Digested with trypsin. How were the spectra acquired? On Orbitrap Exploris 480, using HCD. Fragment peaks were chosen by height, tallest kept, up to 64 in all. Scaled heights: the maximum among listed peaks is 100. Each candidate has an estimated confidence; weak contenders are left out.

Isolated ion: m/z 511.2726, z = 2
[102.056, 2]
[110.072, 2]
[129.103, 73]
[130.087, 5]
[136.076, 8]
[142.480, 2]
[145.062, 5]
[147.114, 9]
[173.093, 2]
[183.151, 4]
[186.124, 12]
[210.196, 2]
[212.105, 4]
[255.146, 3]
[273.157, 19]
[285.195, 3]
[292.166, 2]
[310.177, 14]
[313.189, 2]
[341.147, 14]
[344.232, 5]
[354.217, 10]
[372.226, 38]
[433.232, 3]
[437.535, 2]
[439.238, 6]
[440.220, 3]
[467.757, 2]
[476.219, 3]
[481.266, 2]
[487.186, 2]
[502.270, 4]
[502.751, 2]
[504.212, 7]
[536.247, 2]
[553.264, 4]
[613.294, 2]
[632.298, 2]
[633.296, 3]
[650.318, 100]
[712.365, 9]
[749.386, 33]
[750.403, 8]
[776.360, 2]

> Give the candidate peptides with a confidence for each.
SGKVPNEYK
Estimated confidence: high, 99%
Other candidates: -

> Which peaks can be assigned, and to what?
imm(E) 102.056
y1-H2O 129.103
y1-NH3 130.087
imm(Y) 136.076
b2 145.062
y1 147.114
GK internal 186.124
PN internal 212.105
b3-H2O 255.146
b3 273.157
GKV internal 285.195
b6(2+) 292.166
y2 310.177
PNE internal 341.147
a4 344.232
b4-H2O 354.217
b4 372.226
y8(2+) 467.757
precursor-H2O(2+) 502.270
PNEY internal 504.212
y4 553.264
y5-NH3 633.296
y5 650.318
b7 712.365
y6 749.386